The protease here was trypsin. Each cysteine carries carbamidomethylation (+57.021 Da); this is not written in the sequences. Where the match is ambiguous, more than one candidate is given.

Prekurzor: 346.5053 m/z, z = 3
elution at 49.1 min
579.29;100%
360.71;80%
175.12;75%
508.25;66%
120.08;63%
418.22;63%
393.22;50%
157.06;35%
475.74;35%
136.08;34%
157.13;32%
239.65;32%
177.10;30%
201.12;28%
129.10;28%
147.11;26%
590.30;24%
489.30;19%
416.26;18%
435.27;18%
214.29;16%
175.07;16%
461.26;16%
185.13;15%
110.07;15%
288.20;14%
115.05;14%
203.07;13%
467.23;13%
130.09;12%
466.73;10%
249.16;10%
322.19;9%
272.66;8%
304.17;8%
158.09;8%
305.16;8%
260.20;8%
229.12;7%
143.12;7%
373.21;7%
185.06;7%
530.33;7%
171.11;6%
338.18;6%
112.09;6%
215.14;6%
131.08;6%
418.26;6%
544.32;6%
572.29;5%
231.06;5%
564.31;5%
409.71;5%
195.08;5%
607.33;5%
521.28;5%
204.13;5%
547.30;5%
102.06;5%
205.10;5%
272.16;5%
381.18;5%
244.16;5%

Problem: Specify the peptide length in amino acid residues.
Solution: Number of residues: 8.

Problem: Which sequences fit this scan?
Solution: SDDLEFRR
Est. probability: 99%

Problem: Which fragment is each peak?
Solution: 175.12: y1; 239.65: y3^2+; 607.33: y4; 304.17: y4^2+; 360.71: y5^2+; 418.22: y6^2+; 475.74: y7^2+; 203.07: b2; 158.09: y1-NH3; 461.26: y3-NH3; 590.30: y4-NH3; 409.71: y6-NH3^2+; 466.73: y7-H2O^2+; 467.23: y7-NH3^2+; 185.06: b2-H2O; 175.07: a2; 102.06: imm. E; 112.09: imm. R-NH3; 120.08: imm. F

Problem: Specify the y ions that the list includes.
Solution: y1, y3, y4, y5, y6 and y7.

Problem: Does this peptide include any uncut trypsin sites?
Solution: 1 left uncut: after R7.